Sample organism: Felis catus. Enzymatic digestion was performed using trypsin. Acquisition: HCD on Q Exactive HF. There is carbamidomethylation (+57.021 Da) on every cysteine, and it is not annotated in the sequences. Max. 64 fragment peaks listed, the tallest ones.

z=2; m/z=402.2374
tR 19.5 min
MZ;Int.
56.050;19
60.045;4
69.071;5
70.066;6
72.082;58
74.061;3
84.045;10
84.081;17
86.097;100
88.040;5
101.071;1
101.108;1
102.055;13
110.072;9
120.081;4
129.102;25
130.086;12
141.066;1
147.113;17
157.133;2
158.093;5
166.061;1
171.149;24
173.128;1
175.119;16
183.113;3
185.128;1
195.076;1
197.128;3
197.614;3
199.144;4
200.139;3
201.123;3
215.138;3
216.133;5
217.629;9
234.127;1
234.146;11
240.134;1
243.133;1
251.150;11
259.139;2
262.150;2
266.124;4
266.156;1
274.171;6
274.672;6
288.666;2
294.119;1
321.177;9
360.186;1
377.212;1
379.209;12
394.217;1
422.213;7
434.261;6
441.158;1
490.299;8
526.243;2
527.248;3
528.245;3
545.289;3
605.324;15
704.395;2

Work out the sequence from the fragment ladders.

The precursor, m/z 402.2374 with charge state 2+, has neutral mass 802.460 Da.

Stepping through the y ions from the C-terminus, beginning from water plus a proton (19.018):
y1 175.119: +156.101 = R
y3 377.212: +202.093 = possibly A + M, or T + T (order not shown)
y4 490.299: +113.087 = L/I
y5 605.324: +115.025 = D
y6 704.395: +99.071 = V
The whole peptide (MH+) lies 99.07 above the last y ion, matching V

From these steps alone: VVDL(202.093 Da)R. Any L could be I.

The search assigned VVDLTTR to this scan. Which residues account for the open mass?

202.093 = TT (calculated 202.095)
Whole peptide: calculated 802.455 Da, measured 802.460.

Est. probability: 98%
Peak labels: 175.12 (y1), 377.21 (y3), 490.30 (y4), 605.32 (y5), 704.40 (y6), 199.14 (b2), 158.09 (y1-17), 259.14 (y2-17), 360.19 (y3-17), 171.15 (a2), 197.13 (internal-LT-18), 215.14 (internal-LT), 72.08 (V immonium), 74.06 (T immonium), 86.10 (L/I immonium), 88.04 (D immonium)